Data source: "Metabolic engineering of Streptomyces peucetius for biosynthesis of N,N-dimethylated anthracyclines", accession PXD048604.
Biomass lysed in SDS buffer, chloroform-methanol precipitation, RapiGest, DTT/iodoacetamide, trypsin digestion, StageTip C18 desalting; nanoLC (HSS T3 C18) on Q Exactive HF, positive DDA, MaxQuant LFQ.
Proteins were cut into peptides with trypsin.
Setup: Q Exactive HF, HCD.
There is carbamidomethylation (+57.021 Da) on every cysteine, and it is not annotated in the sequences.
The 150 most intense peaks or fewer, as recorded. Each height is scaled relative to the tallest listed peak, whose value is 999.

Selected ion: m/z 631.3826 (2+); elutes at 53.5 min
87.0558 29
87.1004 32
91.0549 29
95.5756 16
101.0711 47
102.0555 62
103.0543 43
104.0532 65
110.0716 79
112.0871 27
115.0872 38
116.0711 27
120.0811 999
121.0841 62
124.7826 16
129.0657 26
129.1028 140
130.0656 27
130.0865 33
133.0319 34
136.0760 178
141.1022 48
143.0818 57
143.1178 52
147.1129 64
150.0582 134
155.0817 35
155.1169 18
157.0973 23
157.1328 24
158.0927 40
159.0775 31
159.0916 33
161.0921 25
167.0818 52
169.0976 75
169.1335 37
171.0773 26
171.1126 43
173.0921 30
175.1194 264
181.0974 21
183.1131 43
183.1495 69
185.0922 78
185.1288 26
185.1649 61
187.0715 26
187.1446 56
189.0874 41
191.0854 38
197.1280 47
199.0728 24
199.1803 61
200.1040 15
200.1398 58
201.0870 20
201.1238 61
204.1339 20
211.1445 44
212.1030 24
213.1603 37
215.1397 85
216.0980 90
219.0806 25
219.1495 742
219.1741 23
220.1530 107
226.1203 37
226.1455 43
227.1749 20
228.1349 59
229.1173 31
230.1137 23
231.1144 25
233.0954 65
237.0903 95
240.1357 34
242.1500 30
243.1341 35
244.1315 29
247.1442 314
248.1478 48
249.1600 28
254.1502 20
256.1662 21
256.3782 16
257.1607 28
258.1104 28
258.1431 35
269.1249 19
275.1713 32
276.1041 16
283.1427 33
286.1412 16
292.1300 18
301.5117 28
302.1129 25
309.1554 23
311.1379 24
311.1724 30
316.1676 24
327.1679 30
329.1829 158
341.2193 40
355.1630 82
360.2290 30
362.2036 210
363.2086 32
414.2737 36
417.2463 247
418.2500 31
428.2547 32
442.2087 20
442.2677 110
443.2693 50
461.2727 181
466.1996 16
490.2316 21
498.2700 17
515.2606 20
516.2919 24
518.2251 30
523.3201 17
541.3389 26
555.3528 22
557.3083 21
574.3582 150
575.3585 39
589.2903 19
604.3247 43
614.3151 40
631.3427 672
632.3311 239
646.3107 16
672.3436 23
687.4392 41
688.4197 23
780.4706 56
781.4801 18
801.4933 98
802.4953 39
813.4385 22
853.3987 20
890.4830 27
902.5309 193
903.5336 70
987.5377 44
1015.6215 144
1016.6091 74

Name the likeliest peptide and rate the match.
#1 FVITNIIVSQK 99%

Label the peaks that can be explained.
87.0558 (N immonium) | 101.0711 (Q immonium) | 120.0811 (F immonium) | 121.0841 (F immonium iso1) | 129.1028 (y1-H2O) | 130.0865 (y1-NH3) | 147.1129 (y1) | 185.1649 (internal-VI-CO) | 187.1446 (internal-IT-CO) | 197.1280 (internal-IT-H2O) | 199.1803 (internal-II-CO) | 200.1398 (internal-NI-CO) | 213.1603 (internal-VI) | 215.1397 (internal-IT) | 216.0980 (internal-TN) | 219.1495 (a2) | 220.1530 (a2 iso1) | 227.1749 (internal-II) | 228.1349 (internal-NI) | 247.1442 (b2) | 248.1478 (b2 iso1) | 257.1607 (y2-H2O) | 258.1431 (y2-NH3) | 275.1713 (y2) | 311.1724 (internal-ITN-H2O) | 329.1829 (internal-ITN) | 341.2193 (internal-NII) | 360.2290 (b3) | 362.2036 (y3) | 363.2086 (y3 iso1) | 442.2677 (internal-ITNI) | 443.2693 (internal-ITNI iso1) | 461.2727 (b4) | 557.3083 (b5-H2O) | 574.3582 (y5) | 575.3585 (y5 iso1) | 687.4392 (y6) | 801.4933 (b7) | 802.4953 (b7 iso1) | 902.5309 (y8) | 903.5336 (y8 iso1) | 1015.6215 (y9)

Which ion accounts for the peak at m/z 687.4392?
The ion y6 gives the peak at m/z 687.4392; it corresponds to the last 6 residues (IIVSQK), charge 1+.

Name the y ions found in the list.
y1, y2, y3, y5, y6, y8 and y9.